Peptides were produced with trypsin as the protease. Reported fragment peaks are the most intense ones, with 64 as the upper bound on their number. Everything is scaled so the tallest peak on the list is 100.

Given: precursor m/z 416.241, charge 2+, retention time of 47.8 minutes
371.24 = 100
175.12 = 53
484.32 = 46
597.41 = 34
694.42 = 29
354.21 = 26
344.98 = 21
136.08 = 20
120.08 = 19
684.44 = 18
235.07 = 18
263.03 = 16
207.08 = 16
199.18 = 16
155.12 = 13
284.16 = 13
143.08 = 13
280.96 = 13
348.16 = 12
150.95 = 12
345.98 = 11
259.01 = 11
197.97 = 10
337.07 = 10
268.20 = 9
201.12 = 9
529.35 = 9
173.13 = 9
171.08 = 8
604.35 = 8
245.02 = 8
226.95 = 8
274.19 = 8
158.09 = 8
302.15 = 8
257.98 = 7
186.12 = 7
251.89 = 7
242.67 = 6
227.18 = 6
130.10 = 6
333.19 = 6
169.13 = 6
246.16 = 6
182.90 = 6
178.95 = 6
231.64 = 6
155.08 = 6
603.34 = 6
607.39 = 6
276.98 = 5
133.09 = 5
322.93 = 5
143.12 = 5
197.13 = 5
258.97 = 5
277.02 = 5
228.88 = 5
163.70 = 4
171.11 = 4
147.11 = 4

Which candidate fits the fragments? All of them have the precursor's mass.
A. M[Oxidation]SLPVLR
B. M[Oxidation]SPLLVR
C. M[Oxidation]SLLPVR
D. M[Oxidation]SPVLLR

C, namely M[Oxidation]SLLPVR. Matched fragment ions of the b and y series: 7 for A, 5 for B, 9 for C and 4 for D.

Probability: 99%
Peak annotations:
158.09	y1-NH3
169.13	int. PV-CO
171.08	b2-CH4SO
173.13	int. SL-CO
175.12	y1
197.13	int. PV
199.18	int. LL-CO
201.12	int. SL
207.08	a2
227.18	int. LL
235.07	b2
242.67	y4 2+
274.19	y2
284.16	b3-CH4SO
348.16	b3
354.21	y3-NH3
371.24	y3
484.32	y4
597.41	y5
684.44	y6